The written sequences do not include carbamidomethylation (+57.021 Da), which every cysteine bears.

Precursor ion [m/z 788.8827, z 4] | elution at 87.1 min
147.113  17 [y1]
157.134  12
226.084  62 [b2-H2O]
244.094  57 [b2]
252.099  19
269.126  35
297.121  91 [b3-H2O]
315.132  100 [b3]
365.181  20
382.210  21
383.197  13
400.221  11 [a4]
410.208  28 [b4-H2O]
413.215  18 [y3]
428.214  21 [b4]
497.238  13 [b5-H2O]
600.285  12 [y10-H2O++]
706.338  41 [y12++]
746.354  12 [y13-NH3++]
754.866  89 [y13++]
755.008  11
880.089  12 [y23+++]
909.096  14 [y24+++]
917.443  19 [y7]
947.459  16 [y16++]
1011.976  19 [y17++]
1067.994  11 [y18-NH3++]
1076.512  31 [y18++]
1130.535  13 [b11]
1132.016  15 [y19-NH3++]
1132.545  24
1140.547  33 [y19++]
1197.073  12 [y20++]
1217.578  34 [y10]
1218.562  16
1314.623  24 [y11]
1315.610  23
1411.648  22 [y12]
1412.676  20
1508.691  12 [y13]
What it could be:
#1 ENALSSGTLQEEQRTPPPGQDTQQFHEK (0.99)
Elemental formula: C132H206N40O50
Precursor error: +6.7 ppm
Neutral mass: 3151.502 Da

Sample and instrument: The biological source of the sample is Homo sapiens. Recorded for this sample: material: colorectal tissue, microdissected cells (FFPE); clinical group: adenoma. Protease used: trypsin. Fragmentation was done with HCD.